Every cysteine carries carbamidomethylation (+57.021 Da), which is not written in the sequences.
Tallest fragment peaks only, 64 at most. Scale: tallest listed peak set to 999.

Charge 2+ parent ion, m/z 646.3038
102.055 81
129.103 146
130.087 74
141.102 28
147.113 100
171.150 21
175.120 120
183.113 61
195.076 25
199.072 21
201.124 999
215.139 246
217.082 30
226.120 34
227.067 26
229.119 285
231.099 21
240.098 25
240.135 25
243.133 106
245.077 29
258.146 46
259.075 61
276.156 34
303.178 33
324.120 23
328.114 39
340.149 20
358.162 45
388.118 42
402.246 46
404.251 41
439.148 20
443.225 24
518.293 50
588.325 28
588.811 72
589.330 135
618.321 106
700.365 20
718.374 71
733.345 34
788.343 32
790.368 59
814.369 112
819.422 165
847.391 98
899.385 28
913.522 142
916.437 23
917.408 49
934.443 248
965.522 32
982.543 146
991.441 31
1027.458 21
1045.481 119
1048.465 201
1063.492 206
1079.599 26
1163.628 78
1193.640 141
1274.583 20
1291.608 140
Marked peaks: 147.113 = y(1) | 276.156 = y(2) | 404.251 = y(3) | 518.293 = y(4) | 589.330 = y(5) | 718.374 = y(6) | 819.422 = y(7) | 934.443 = y(8) | 1063.492 = y(9) | 229.119 = b(2) | 358.162 = b(3) | 129.103 = y(1)-H2O | 130.087 = y(1)-NH3 | 258.146 = y(2)-H2O | 700.365 = y(6)-H2O | 916.437 = y(8)-H2O | 1045.481 = y(9)-H2O | 340.149 = b(3)-H2O | 201.124 = a(2) | 1291.608 = parent | 199.072 = internal DT-H2O | 215.139 = internal LE-CO | 217.082 = internal DT | 227.067 = internal ED-H2O | 231.099 = internal TE | 243.133 = internal LE | 245.077 = internal ED | 443.225 = internal EANK | 102.055 = imm. E
Ranking:
* DLEDTEANKEK (confident, 99%)
Modifications: none | Monoisotopic mass: 1290.5939 Da | Error: -0.7 ppm | Intensity explained: 63% | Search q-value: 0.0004 | Source protein: Structural maintenance of chromosomes protein 3 (SMC3, Q9UQE7) | Species: Homo sapiens | Precursor neutral mass: 1290.593 Da | Residues whose order the peaks leave open: D1-L2

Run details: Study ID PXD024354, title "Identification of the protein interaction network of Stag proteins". This sample is of Homo sapiens origin. Sample conditions: strain: HCT116 RAD21-mAID-mClover OsTIR1; material: chromatin-bound protein immunoprecipitate. The digest was prepared with trypsin. The peptides were measured on Q Exactive. Where isotope peaks gave a fragment's charge, it was converted to its singly charged m/z.